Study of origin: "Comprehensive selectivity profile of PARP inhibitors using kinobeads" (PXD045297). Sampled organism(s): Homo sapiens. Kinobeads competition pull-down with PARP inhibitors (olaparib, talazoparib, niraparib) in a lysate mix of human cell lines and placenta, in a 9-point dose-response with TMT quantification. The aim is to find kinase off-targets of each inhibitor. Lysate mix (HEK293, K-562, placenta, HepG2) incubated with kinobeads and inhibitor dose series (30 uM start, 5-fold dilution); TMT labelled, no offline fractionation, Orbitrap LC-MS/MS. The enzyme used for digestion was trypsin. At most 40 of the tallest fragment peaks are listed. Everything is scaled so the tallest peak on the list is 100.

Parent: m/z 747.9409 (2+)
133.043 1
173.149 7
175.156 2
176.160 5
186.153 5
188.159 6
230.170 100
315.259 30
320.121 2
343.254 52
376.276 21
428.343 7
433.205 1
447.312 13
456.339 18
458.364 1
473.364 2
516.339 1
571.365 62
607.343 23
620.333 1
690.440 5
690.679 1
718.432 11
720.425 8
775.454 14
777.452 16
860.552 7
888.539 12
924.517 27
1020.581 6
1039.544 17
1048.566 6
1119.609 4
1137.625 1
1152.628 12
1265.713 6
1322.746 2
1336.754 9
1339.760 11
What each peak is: 376.276 = y1 +K(tmt); 447.312 = y2 +A; 607.343 = y3 +C(cam); 720.425 = y4 +L; 777.452 = y5 +G; 924.517 = y6 +F; 1039.544 = y7 +D; 1152.628 = y8 +I; 343.254 = b1 +(tmt)-L; 456.339 = b2 +I; 571.365 = b3 +D; 718.432 = b4 +F; 775.454 = b5 +G; 888.539 = b6 +L; 1048.566 = b7 +C(cam); 1119.609 = b8 +A; 315.259 = a1; 428.343 = a2; 690.440 = a4; 1020.581 = a7; 320.121 = internal DFG; 433.205 = internal IDFG; 133.043 = imm. C(cam); 230.170 = whole tag
Interpretation: (tmt)-LIDFGLC(cam)AK(tmt), confident, 99%
PTMs: a TMT 6/10/11-plex tag on the N-terminus, carbamidomethylation on C7 and a TMT 6/10/11-plex tag on K9
Chemical formula: C63[13C]8H117N13[15N]2O17S
Monoisotopic mass: 1493.8682 Da
Error: -0.6 ppm
Explained intensity: 87%
Bond coverage: 8 of 8
Protein's organism: Homo sapiens